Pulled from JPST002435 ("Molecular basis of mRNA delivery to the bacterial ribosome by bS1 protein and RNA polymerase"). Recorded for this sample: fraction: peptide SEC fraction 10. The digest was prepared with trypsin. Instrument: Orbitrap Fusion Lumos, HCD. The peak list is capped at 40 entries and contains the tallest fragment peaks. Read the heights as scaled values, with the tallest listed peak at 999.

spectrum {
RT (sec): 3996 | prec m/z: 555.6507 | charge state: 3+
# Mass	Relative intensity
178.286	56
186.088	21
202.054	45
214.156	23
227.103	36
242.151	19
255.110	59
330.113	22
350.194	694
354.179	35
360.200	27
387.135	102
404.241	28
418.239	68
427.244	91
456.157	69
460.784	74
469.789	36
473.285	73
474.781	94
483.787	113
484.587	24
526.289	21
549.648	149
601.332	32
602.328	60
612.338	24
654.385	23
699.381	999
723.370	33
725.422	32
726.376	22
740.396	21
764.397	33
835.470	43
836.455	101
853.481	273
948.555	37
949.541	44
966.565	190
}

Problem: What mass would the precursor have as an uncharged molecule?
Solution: 1663.930 Da [(m/z − 1.00728) × 3].

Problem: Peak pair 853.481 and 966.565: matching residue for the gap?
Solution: gap=113.084; residue=leucine or isoleucine (L/I); residue mass=113.084

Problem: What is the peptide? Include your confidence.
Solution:
#1 QIAKPSDLIPELQGR | 0.99

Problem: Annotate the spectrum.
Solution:
* 186.088 = internal-QG
* 214.156 = a2+
* 227.103 = internal-PE
* 242.151 = b2+
* 350.194 = y6++
* 360.200 = y3+
* 418.239 = b8-H2O++
* 427.244 = b8++
* 473.285 = y4+
* 474.781 = b9-H2O++
* 483.787 = b9++
* 526.289 = internal-PSDLI
* 549.648 = p-H2O+++
* 602.328 = y5+
* 699.381 = y6+
* 723.370 = b7-NH3+
* 740.396 = b7+
* 835.470 = b8-H2O+
* 836.455 = b8-NH3+
* 853.481 = b8+
* 948.555 = b9-H2O+
* 949.541 = b9-NH3+
* 966.565 = b9+

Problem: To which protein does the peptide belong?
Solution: ATP-dependent protease ATPase subunit HslU (hslU, P0A6H6), residues 311 to 325.

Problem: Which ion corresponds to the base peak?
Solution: You are looking at y6+ at m/z 699.381, which corresponds to the last 6 residues (PELQGR), charge 1+.